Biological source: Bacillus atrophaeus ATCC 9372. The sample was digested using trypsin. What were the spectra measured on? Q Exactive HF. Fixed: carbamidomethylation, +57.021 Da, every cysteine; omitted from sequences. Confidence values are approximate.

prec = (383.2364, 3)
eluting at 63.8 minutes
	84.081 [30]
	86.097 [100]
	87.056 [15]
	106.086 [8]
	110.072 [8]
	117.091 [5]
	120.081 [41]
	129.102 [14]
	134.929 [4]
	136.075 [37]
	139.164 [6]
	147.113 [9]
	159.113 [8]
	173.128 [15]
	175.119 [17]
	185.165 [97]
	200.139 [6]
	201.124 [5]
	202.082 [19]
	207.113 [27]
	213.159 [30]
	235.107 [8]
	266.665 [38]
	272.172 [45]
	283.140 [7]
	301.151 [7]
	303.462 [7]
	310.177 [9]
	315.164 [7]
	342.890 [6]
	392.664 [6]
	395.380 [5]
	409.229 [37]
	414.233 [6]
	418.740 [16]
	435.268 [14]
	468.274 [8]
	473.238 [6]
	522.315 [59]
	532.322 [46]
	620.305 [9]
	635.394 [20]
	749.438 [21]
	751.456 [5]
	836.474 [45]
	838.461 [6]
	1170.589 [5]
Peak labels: 175.119 is y1 +R, 272.172 is y2 +P, 409.229 is y3 +H, 522.315 is y4 +L, 635.394 is y5 +I, 749.438 is y6 +N, 836.474 is y7 +S, 418.740 is y7(2+), 468.274 is y8(2+) +V, 213.159 is b2 +VL, 185.165 is a2, 202.082 is int(SN), 283.140 is int(VSN-H2O), 301.151 is int(VSN), 315.164 is int(SNI), 414.233 is int(LVSN), 86.097 is Imm-L/I, 87.056 is Imm-N, 110.072 is Imm-H
Best match: VLVSNILHPR, 99%
Modifications: none; Formula: C52H90N16O13; Share of listed intensity explained: 59%; Bond coverage: 8 of 9; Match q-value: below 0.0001; Protein: Nitroreductase domain-containing protein (BATR1942_19600, A0ABM5M415); Protein's organism: Bacillus atrophaeus; Measured neutral mass: 1146.687 Da; Order not fixed by the main ion series: V1-L2